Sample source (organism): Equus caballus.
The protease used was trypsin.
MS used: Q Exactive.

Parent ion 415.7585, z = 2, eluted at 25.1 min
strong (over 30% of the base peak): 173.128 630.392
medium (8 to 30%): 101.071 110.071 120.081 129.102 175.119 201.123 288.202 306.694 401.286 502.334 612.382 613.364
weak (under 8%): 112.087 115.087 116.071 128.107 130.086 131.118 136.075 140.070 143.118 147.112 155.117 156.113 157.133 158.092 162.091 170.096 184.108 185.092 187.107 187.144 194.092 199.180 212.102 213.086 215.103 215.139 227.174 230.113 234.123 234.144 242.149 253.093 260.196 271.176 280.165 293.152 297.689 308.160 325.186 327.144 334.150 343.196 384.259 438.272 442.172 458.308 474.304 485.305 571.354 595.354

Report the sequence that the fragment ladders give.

The precursor has m/z 415.7585 and charge 2+, which gives a neutral mass of 829.502 Da.

From the C-terminus, the y series, with water plus one proton (19.018) as its origin:
y1 175.119: +156.101 = R
y2 288.202: +113.083 = L/I
y3 401.286: +113.084 = L/I
y4 502.334: +101.048 = T
y5 630.392: +128.058 = Q
Last y ion to MH+: 200.12 = a mass that would fit L/I + S, or T + V

Result: [200.12 Da]QTLLR, incomplete where a mass is shown. L is written for L/I.

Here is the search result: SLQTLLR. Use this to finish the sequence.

- SL: calculated 200.116, observed 200.12
The whole peptide comes to 829.502 Da, against 829.502 measured.

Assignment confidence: 99%
Fragment annotation:
175.119  y1 +R
288.202  y2 +L
401.286  y3 +L
502.334  y4 +T
630.392  y5 +Q
201.123  b2 +SL
158.092  y1-NH3
271.176  y2-NH3
384.259  y3-NH3
485.305  y4-NH3
612.382  y5-H2O
613.364  y5-NH3
306.694  y5-H2O^2
173.128  a2
187.144  internal TL-CO
199.180  internal LL-CO
212.102  internal QT-H2O
215.139  internal TL
227.174  internal LL
230.113  internal QT
242.149  internal LQ
325.186  internal LQT-H2O
343.196  internal LQT
101.071  imm. Q
112.087  imm. R-NH3